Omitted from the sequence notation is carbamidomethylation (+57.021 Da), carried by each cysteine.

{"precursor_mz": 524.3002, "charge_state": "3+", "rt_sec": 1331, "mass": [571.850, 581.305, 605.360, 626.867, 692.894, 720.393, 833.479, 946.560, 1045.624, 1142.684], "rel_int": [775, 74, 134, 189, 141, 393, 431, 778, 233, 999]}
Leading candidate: SVGGQPVLIDSVKGSK
P(correct): 90%
Formula: C68H119N19O23 | Calculated monoisotopic mass: 1569.8726 Da | Error: +3.9 ppm | Share of listed intensity explained: 98% | Cleavages seen: 7 of 15 | Residues the ladder does not order: S1-V2, G3-Q5, S11-K16
Peak identities: y11^2+ (571.850) | y6 (605.360) | y12-18^2+ (626.867) | y14^2+ (692.894) | y7 (720.393) | y8 (833.479) | y9 (946.560) | y10 (1045.624) | y11 (1142.684)

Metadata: Species of origin: Arabidopsis thaliana. In vivo substrate trapping of the chloroplast chaperone CLPC1 in Arabidopsis thaliana. Rosette leaf extracts from plants expressing STREPII-tagged CLPC1 wild type or a Walker B trap mutant were affinity purified and analysed by gel-slice LC-MS/MS to find enriched interactors. Recorded for this sample: material: rosette leaf, StrepTactin affinity eluate. Protease: trypsin. Data acquired on Q Exactive.